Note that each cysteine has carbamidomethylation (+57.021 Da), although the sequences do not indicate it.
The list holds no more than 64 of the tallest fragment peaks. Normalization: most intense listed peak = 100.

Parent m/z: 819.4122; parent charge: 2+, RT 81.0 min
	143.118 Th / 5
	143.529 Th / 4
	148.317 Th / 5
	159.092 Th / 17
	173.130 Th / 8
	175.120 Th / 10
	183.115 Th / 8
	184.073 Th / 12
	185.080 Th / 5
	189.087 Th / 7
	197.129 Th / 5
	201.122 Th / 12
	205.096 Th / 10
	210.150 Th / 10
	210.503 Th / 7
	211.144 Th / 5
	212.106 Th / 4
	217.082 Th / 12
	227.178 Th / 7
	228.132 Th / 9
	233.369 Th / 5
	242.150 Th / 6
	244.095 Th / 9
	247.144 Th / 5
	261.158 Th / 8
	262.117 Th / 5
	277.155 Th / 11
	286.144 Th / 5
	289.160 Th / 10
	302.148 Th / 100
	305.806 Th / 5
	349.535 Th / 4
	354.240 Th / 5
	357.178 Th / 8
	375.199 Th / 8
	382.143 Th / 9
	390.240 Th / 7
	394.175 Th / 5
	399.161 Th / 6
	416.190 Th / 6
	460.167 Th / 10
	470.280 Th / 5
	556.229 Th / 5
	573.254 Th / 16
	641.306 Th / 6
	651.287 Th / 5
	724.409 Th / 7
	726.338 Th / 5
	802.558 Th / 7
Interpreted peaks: 205.096 [y1], 302.148 [y2], 416.190 [y3], 217.082 [b2], 460.167 [b4], 573.254 [b5], 399.161 [y3-NH3], 556.229 [b5-NH3], 189.087 [a2], 228.132 [internal NI], 261.158 [internal LF], 262.117 [internal FN], 277.155 [internal LY], 357.178 [internal ENI], 375.199 [internal LFN], 390.240 [internal ILY], 159.092 [Imm-W]
Peptide: SEENILYLLFNPW
Probability: 99%
Formula: C79H112N16O22
Theoretical neutral mass: 1636.8137 Da
Precursor error: -2.4 ppm
Matched intensity: 54%
Bond coverage: 6 of 12
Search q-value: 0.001
Protein: Protein-glutamine gamma-glutamyltransferase 4 (TGM4, P49221)
Protein positions: 129-141
Taxon: Homo sapiens
Cleavage: one end was not made by the enzyme
Order not fixed by the main ion series: S1-E2, E3-N4, L6-F10

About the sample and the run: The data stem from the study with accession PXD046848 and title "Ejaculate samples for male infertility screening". In terms of species, the sample is from Homo sapiens. The study compares the proteome of whole ejaculate with the proteomes of seminal plasma and spermatozoa separated from the same ejaculate. The aim is to judge whether ejaculate can serve as a simple specimen for protein markers of male fertility. Semen came from three healthy normozoospermic fertile donors; each fraction was measured by label-free shotgun proteomics with technical replicate injections. Experimental condition: material: spermatozoa; clinical group: healthy normozoospermic fertile. Digestion was done with trypsin. Instrument of acquisition: Q Exactive HF.